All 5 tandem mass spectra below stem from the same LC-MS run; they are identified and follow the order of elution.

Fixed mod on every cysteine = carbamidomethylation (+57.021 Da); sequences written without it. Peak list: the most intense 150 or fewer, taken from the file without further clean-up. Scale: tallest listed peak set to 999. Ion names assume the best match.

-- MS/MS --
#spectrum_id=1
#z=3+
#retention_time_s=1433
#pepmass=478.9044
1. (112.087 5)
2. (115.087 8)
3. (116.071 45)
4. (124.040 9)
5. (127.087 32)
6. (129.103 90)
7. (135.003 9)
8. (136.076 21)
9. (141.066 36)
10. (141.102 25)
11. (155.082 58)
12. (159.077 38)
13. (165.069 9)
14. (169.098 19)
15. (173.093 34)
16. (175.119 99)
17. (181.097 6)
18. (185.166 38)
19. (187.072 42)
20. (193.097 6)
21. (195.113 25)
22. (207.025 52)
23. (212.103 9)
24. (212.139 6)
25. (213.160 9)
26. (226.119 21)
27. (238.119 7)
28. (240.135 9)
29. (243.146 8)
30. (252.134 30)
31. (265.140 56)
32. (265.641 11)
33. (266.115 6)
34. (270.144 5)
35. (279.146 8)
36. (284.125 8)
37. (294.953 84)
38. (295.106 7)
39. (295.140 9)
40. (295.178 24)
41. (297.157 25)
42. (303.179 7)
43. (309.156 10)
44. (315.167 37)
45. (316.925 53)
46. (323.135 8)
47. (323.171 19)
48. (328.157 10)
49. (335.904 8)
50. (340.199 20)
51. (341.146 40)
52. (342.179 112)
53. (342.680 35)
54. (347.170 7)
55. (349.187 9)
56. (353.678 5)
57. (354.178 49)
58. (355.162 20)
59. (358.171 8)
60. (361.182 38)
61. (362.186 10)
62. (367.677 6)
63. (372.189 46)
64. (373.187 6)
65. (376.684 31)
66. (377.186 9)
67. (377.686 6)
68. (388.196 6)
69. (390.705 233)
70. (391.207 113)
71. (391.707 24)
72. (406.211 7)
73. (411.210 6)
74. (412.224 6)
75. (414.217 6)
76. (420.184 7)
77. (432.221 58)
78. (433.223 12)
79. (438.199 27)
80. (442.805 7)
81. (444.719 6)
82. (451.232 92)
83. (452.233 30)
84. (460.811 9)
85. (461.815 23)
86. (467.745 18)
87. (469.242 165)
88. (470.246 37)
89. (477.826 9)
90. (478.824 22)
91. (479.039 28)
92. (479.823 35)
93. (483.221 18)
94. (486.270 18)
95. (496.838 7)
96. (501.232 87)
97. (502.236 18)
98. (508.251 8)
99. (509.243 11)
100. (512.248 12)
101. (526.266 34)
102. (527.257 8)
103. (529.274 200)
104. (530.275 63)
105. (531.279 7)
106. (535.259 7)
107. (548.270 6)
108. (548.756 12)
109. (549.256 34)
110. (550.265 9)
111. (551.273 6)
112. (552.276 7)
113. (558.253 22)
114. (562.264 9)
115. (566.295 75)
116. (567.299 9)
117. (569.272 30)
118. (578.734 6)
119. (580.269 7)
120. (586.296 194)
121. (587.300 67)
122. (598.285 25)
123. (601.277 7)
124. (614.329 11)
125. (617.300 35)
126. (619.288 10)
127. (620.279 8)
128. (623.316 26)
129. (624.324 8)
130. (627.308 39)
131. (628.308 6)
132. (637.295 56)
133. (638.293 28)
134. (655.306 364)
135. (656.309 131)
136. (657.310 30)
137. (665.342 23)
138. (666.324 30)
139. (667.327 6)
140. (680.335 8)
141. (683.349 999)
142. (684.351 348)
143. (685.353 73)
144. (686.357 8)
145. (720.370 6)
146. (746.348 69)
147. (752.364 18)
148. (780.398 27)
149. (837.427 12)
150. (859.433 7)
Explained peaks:
| m/z | ion |
|---|---|
| 175.12 | y1 |
| 361.18 | y3 |
| 181.10 | y3^2 |
| 432.22 | y4 |
| 529.27 | y5 |
| 265.14 | y5^2 |
| 586.30 | y6 |
| 683.35 | y7 |
| 342.18 | y7^2 |
| 780.40 | y8 |
| 390.71 | y8^2 |
| 837.43 | y9 |
| 467.75 | y10^2 |
| 187.07 | b2 |
| 315.17 | b3 |
| 372.19 | b4 |
| 501.23 | b5 |
| 598.29 | b6 |
| 655.31 | b7 |
| 328.16 | b7^2 |
| 752.36 | b8 |
| 376.68 | b8^2 |
| 512.25 | y5-17 |
| 569.27 | y6-17 |
| 665.34 | y7-18 |
| 666.32 | y7-17 |
| 680.34 | y14-18^2 |
| 297.16 | b3-18 |
| 354.18 | b4-18 |
| 355.16 | b4-17 |
| 483.22 | b5-18 |
| 580.27 | b6-18 |
| 637.30 | b7-18 |
| 367.68 | b8-18^2 |
| 444.72 | b10-18^2 |
| 159.08 | a2 |
| 627.31 | a7 |
| 127.09 | internal PG-28 |
| 141.10 | internal PA-28 |
| 155.08 | internal PG |
| 169.10 | internal PA |
| 195.11 | internal PP |
| 226.12 | internal GPA |
| 252.13 | internal PGP |
| 266.12 | internal GEP-18 |
| 284.13 | internal GEP |
| 309.16 | internal GPPG |
| 323.17 | internal PGPA |
| 341.15 | internal GEPG |
| 349.19 | internal PGPP |
| 406.21 | internal PGPPG |
| 112.09 | imm(R-17) |
| 265.64 | y5^2 13C |
| 342.68 | y7^2 13C |
| 362.19 | y3 13C |
| 377.19 | b8^2 13C |
| 377.69 | b8^2 13C2 |
| 391.21 | y8^2 13C |
| 391.71 | y8^2 13C2 |
| 433.22 | y4 13C |
| 502.24 | b5 13C |
| 530.28 | y5 13C |
| 531.28 | y5 13C2 |
| 587.30 | y6 13C |
| 628.31 | a7 13C |
| 638.29 | b7-18 13C |
| 656.31 | b7 13C |
| 657.31 | b7 13C2 |
| 667.33 | y7-17 13C |
| 684.35 | y7 13C |
| 685.35 | y7 13C2 |
| 686.36 | y7 13C3 |
ID: GEKGEPGPPGPAGER (99%)
Elemental formula: C60H95N19O22; Bonds covered: 12 of 14

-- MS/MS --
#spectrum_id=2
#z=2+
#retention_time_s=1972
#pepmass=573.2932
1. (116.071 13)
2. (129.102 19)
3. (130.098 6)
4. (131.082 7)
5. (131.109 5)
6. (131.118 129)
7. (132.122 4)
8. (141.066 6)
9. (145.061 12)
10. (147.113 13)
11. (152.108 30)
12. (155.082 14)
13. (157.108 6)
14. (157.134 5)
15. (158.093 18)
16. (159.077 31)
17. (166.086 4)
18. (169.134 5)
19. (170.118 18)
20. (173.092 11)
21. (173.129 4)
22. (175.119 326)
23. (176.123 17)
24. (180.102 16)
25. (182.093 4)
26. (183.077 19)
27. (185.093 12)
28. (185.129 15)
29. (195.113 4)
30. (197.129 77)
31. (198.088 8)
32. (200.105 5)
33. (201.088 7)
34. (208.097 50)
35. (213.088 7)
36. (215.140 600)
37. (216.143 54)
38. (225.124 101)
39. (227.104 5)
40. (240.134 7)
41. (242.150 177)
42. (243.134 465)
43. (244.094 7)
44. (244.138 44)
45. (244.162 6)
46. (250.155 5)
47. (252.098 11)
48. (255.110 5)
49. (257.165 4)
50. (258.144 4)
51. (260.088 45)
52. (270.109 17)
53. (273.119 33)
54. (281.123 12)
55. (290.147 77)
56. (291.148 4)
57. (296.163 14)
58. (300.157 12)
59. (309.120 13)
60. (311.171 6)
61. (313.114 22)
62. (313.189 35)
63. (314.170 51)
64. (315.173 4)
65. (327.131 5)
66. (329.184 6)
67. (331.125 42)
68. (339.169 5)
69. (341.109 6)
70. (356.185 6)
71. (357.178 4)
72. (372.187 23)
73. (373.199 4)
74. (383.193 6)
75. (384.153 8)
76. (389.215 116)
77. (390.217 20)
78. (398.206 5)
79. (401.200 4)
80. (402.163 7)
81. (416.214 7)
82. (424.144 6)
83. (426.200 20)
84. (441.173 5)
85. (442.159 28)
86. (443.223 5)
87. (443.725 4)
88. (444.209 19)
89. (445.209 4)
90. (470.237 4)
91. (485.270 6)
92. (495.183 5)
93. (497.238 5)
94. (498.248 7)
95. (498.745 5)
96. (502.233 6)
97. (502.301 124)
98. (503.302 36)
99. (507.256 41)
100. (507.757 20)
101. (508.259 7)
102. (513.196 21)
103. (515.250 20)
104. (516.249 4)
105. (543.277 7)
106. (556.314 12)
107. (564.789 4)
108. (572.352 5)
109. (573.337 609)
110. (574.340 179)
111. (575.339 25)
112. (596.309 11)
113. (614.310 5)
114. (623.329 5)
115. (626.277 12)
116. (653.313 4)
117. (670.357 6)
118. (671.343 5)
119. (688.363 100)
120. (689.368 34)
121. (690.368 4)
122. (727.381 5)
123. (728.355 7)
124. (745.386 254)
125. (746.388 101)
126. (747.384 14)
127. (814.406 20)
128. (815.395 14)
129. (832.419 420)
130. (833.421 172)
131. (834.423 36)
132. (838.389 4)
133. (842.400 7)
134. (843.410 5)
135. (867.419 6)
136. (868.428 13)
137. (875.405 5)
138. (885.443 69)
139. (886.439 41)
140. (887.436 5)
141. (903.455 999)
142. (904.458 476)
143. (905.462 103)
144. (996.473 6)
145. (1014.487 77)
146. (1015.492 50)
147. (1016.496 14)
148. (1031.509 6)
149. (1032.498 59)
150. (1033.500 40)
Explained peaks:
| m/z | ion |
|---|---|
| 175.12 | y1 |
| 290.15 | y2 |
| 389.22 | y3 |
| 502.30 | y4 |
| 688.36 | y6 |
| 745.39 | y7 |
| 373.20 | y7^2 |
| 832.42 | y8 |
| 903.46 | y9 |
| 1032.50 | y10 |
| 243.13 | b2 |
| 314.17 | b3 |
| 401.20 | b4 |
| 157.11 | y1-18 |
| 158.09 | y1-17 |
| 273.12 | y2-17 |
| 372.19 | y3-17 |
| 485.27 | y4-17 |
| 556.31 | y5-17 |
| 670.36 | y6-18 |
| 671.34 | y6-17 |
| 727.38 | y7-18 |
| 728.36 | y7-17 |
| 814.41 | y8-18 |
| 815.40 | y8-17 |
| 885.44 | y9-18 |
| 443.22 | y9-18^2 |
| 1014.49 | y10-18 |
| 225.12 | b2-18 |
| 296.16 | b3-18 |
| 383.19 | b4-18 |
| 626.28 | b7-18 |
| 215.14 | a2 |
| 131.08 | internal AS-28 |
| 141.07 | internal AS-18 |
| 145.06 | internal SG |
| 157.13 | internal AL-28 |
| 159.08 | internal AS |
| 173.09 | internal Q[Deamidated]A-28 |
| 185.13 | internal AL |
| 201.09 | internal Q[Deamidated]A |
| 244.09 | internal GDA |
| 260.09 | internal SGD |
| 300.16 | internal DAL |
| 331.13 | internal ASGD |
| 357.18 | internal GDAL |
| 176.12 | y1 13C |
| 216.14 | a2 13C |
| 244.14 | b2 13C |
| 291.15 | y2 13C |
| 315.17 | b3 13C |
| 390.22 | y3 13C |
| 443.73 | y9-18^2 13C |
| 503.30 | y4 13C |
| 689.37 | y6 13C |
| 690.37 | y6 13C2 |
| 746.39 | y7 13C |
| 833.42 | y8 13C |
| 834.42 | y8 13C2 |
| 886.44 | y9-18 13C |
| 887.44 | y9-18 13C2 |
| 904.46 | y9 13C |
| 905.46 | y9 13C2 |
| 1015.49 | y10-18 13C |
| 1016.50 | y10-18 13C2 |
| 1033.50 | y10 13C |
ID: LQ[Deamidated]ASGDALVDR (99%)
Elemental formula: C47H80N14O19; Bonds covered: 9 of 10

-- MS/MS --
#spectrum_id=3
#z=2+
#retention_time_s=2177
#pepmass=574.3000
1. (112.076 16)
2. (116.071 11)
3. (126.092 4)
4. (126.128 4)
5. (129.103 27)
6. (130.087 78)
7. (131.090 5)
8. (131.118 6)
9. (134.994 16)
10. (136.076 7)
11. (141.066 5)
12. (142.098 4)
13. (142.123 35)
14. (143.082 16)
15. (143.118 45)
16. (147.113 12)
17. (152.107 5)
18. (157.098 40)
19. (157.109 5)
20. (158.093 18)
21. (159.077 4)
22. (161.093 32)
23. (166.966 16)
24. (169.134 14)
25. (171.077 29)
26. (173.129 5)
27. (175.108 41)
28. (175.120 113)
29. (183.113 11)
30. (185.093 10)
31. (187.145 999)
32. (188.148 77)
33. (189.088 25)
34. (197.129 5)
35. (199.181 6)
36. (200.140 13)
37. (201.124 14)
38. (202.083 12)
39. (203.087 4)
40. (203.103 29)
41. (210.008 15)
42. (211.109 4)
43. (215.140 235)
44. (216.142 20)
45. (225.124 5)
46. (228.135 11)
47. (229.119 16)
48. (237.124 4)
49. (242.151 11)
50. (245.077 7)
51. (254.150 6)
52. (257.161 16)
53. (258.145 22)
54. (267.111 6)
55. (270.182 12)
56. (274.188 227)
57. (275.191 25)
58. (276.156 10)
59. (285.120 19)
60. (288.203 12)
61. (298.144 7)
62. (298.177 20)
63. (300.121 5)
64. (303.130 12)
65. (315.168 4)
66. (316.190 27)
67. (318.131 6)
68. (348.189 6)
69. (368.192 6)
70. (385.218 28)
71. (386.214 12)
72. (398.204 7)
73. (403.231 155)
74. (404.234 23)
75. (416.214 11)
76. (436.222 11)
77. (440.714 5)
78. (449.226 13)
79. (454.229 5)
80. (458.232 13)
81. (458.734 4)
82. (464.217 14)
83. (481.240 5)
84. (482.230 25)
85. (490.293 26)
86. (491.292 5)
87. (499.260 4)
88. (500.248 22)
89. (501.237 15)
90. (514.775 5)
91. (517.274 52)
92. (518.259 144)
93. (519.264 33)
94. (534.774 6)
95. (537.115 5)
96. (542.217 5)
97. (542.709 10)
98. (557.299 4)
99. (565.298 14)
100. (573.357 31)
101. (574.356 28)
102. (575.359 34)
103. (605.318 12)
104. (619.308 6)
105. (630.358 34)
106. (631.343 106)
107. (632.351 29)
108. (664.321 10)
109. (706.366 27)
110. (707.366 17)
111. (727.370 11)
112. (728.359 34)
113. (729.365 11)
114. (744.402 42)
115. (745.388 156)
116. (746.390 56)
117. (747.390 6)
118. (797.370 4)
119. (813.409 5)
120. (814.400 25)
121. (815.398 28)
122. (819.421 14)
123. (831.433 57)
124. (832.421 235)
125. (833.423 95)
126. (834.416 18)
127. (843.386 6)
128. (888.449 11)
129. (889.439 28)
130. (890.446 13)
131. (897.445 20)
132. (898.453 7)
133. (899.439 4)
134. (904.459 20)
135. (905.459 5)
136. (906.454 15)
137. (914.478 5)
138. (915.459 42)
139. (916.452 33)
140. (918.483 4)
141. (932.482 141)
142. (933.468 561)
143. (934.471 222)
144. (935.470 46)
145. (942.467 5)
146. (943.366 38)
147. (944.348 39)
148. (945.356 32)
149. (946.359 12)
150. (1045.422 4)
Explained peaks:
| m/z | ion |
|---|---|
| 175.12 | y1 |
| 274.19 | y2 |
| 403.23 | y3 |
| 518.26 | y4 |
| 631.34 | y5 |
| 745.39 | y6 |
| 832.42 | y7 |
| 933.47 | y8 |
| 215.14 | b2 |
| 316.19 | b3 |
| 157.11 | y1-18 |
| 158.09 | y1-17 |
| 257.16 | y2-17 |
| 385.22 | y3-18 |
| 500.25 | y4-18 |
| 501.24 | y4-17 |
| 815.40 | y7-17 |
| 915.46 | y8-18 |
| 458.23 | y8-18^2 |
| 514.78 | y9-18^2 |
| 197.13 | b2-18 |
| 298.18 | b3-18 |
| 727.37 | b7-18 |
| 187.15 | a2 |
| 565.30 | parent-18^2 |
| 161.09 | internal TS-28 |
| 171.08 | internal TS-18 |
| 189.09 | internal TS |
| 200.14 | internal NL-28 |
| 201.12 | internal LN[Deamidated]-28 |
| 202.08 | internal SN |
| 228.14 | internal NL |
| 229.12 | internal LN[Deamidated] |
| 245.08 | internal N[Deamidated]E |
| 285.12 | internal TSN-18 |
| 303.13 | internal TSN |
| 315.17 | internal SNL |
| 416.21 | internal LTSN |
| 188.15 | a2 13C |
| 203.09 | internal SN 13C |
| 216.14 | b2 13C |
| 275.19 | y2 13C |
| 404.23 | y3 13C |
| 458.73 | y8-18^2 13C |
| 519.26 | y4 13C |
| 632.35 | y5 13C |
| 746.39 | y6 13C |
| 747.39 | y6 13C2 |
| 833.42 | y7 13C |
| 934.47 | y8 13C |
| 935.47 | y8 13C2 |
ID: TLTSNLN[Deamidated]EVR (98%)
Elemental formula: C47H82N14O19; Bonds covered: 8 of 9

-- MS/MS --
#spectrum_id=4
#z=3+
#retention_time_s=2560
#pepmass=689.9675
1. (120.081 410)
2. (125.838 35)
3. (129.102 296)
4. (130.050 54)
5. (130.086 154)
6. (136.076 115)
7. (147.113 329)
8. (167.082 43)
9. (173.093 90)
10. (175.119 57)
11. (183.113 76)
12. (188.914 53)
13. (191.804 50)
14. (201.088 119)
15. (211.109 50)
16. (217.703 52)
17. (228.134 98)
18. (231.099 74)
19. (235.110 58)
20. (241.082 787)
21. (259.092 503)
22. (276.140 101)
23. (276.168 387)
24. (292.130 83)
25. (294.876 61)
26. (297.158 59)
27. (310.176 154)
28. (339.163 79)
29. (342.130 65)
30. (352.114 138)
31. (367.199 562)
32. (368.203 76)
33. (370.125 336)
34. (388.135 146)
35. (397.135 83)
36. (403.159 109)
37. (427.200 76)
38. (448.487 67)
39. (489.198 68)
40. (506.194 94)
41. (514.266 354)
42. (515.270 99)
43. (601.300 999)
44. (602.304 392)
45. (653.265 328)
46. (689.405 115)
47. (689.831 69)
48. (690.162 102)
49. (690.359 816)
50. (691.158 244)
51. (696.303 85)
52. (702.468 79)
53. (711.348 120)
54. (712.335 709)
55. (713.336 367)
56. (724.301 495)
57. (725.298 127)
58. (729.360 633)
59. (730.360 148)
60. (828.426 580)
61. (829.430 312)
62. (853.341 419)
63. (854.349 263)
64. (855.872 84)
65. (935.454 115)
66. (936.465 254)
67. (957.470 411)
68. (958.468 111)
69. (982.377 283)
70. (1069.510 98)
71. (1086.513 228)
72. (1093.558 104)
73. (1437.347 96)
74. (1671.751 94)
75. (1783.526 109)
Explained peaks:
| m/z | ion |
|---|---|
| 147.11 | y1 |
| 310.18 | y2 |
| 367.20 | y3 |
| 514.27 | y4 |
| 601.30 | y5 |
| 729.36 | y6 |
| 828.43 | y7 |
| 957.47 | y8 |
| 1086.51 | y9 |
| 276.14 | b2 |
| 506.19 | b4 |
| 653.27 | b5 |
| 724.30 | b6 |
| 853.34 | b7 |
| 982.38 | b8 |
| 129.10 | y1-18 |
| 130.09 | y1-17 |
| 711.35 | y6-18 |
| 712.34 | y6-17 |
| 696.30 | a6 |
| 173.09 | internal AE-28 |
| 201.09 | internal AE |
| 228.13 | internal VQ |
| 231.10 | internal EE-28 |
| 235.11 | internal SF |
| 241.08 | internal EE-18 |
| 259.09 | internal EE |
| 292.13 | internal SFG |
| 370.13 | internal EEE-18 |
| 388.14 | internal EEE |
| 120.08 | imm(F) |
| 136.08 | imm(Y) |
| 368.20 | y3 13C |
| 515.27 | y4 13C |
| 602.30 | y5 13C |
| 713.34 | y6-17 13C |
| 725.30 | b6 13C |
| 730.36 | y6 13C |
| 829.43 | y7 13C |
| 854.35 | b7 13C |
| 958.47 | y8 13C |
ID: M[Oxidation]KDDFAEEEEVQSFGYK (99%)
Elemental formula: C90H130N20O34S; Bonds covered: 14 of 16

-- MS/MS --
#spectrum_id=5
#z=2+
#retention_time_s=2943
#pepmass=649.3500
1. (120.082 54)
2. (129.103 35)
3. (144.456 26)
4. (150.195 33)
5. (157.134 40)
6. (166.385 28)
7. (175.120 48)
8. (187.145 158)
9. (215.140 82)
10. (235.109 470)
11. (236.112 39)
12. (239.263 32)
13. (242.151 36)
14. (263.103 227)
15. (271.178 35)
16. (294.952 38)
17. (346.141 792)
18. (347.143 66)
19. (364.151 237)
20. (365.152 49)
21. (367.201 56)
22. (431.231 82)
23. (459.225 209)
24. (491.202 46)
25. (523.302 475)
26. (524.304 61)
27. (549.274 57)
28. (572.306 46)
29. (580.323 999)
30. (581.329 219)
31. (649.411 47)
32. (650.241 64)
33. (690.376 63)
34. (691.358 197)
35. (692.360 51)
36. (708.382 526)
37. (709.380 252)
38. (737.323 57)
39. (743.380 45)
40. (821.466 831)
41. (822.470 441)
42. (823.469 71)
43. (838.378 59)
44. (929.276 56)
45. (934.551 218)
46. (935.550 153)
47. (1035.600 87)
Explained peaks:
| m/z | ion |
|---|---|
| 175.12 | y1 |
| 523.30 | y5 |
| 580.32 | y6 |
| 708.38 | y7 |
| 821.47 | y8 |
| 934.55 | y9 |
| 1035.60 | y10 |
| 263.10 | b2 |
| 364.15 | b3 |
| 691.36 | y7-17 |
| 346.14 | b3-18 |
| 459.23 | b4-18 |
| 572.31 | b5-18 |
| 235.11 | a2 |
| 187.15 | internal TI-28 |
| 215.14 | internal TI |
| 242.15 | internal LQ |
| 120.08 | imm(F) |
| 236.11 | a2 13C |
| 347.14 | b3-18 13C |
| 365.15 | b3 13C |
| 524.30 | y5 13C |
| 581.33 | y6 13C |
| 692.36 | y7-17 13C |
| 709.38 | y7 13C |
| 822.47 | y8 13C |
| 823.47 | y8 13C2 |
| 935.55 | y9 13C |
ID: N[Deamidated]FTILQGPPGPR (99%)
Elemental formula: C59H92N16O17; Bonds covered: 7 of 11

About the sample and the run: The sample analysed here came from Homo sapiens. For digestion, trypsin was used. Which fragmentation method? HCD.